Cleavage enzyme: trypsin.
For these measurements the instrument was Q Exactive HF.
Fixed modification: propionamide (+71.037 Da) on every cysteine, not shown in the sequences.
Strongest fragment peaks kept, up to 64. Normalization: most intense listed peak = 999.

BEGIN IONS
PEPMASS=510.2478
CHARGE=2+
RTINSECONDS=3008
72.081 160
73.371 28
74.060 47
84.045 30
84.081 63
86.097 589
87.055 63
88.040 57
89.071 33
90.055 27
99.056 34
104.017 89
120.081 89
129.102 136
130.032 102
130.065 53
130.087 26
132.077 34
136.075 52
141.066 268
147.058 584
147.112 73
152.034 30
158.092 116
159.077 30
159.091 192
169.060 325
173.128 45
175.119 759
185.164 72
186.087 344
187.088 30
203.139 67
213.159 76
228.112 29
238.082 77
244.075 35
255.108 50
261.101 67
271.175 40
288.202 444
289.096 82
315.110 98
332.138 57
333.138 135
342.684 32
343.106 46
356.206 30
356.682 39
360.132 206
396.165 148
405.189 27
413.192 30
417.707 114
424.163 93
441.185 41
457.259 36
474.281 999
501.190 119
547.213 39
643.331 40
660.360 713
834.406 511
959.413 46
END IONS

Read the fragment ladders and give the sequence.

Precursor record: m/z 510.2478 | charge 2+ | neutral mass 1018.481 Da.

y ions read from the C-terminal end; the starting point is water plus a proton (19.018):
y1 175.119: +156.101 = R
y2 288.202: +113.083 = L/I
y3 474.281: +186.079 = W
y4 660.360: +186.079 = W
y5 834.406: +174.046 = C(+71.04)
Delta (MH+ - last y): 185.08 = a gap that could be A + N, or G + Q

Beginning at a proton (1.007), read the b ions from the N-terminus:
b2 186.087: +185.080 = a gap that could be A + N, or G + Q
b3 360.132: +174.045 = C(+71.04)

Partial sequence: <185.080>CWWLR. L = Leu or Ile.

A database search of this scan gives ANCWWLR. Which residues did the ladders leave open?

185.080 Da is AN, whose residues add up to 185.080.
Whole peptide: calculated 1018.481 Da, measured 1018.481.

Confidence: very high, 99%
Identified fragments: y1 +R = 175.119, y2 +L = 288.202, y3 +W = 474.281, y4 +W = 660.360, y5 +C = 834.406, y5++ = 417.707, b2 +AN = 186.087, b3 +C = 360.132, y2-NH3 = 271.175, y3-NH3 = 457.259, y4-NH3 = 643.331, b2-NH3 = 169.060, b3-NH3 = 343.106, a2 = 158.092, a3 = 332.138, internal NC-CO = 261.101, internal NC = 289.096, internal CWW = 547.213, immonium L/I = 86.097, immonium N = 87.055, immonium W = 159.091, b2 isotope = 187.088